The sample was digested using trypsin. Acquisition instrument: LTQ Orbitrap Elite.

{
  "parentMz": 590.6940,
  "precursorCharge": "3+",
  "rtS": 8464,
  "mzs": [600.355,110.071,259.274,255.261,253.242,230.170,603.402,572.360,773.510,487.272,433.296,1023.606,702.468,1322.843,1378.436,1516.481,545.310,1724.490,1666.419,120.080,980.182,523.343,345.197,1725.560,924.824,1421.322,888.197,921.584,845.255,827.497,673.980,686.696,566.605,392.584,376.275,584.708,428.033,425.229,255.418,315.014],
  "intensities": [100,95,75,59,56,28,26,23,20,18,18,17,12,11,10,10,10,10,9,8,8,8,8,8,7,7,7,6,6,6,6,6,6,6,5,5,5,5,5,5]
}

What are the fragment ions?
376.28 [y1]; 433.30 [y2]; 603.40 [y4]; 702.47 [y5]; 773.51 [y6]; 487.27 [b3]; 600.36 [b4]; 572.36 [a4]; 110.07 [imm H]; 120.08 [imm F]; 230.17 [tag ion]

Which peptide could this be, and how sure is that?
(tmt)-EAGIHLFAVGIGK(tmt)
Estimated confidence: 99%

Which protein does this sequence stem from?
VWFA domain-containing protein (MGAL_10B022717, A0A8B6CQI1), residues 586 to 598.